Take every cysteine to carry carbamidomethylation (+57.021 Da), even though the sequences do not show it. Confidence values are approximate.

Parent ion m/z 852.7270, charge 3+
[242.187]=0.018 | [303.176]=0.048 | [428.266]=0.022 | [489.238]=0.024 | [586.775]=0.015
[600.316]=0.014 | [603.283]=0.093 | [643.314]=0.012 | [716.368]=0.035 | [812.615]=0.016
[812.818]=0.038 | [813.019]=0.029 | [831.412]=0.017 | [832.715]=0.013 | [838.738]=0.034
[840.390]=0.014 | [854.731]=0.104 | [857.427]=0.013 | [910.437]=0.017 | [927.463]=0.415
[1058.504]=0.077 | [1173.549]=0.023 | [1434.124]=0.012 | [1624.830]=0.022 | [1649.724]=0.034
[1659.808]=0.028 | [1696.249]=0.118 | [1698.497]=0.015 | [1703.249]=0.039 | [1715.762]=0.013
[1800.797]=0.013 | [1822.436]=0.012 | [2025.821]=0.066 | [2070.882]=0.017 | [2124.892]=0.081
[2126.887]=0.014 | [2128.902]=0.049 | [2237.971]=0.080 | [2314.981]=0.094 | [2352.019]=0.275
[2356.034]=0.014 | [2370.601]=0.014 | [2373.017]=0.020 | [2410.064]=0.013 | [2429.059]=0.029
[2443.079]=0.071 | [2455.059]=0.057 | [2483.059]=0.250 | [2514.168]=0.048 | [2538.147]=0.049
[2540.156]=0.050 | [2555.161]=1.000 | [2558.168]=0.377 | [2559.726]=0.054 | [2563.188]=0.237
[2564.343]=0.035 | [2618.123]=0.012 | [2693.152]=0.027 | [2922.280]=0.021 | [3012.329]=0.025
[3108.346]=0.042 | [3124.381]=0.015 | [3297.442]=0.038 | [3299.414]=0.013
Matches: unknown
Precursor neutral mass: 2555.159 Da

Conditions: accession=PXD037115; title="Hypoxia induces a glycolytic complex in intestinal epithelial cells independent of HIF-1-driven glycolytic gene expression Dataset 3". Origin (species): Homo sapiens. The sample: strain: Caco-2; material: cells. Enzyme used for proteolysis: trypsin. Instrument used: Q Exactive. Note that fragments of known charge are reported as if singly charged.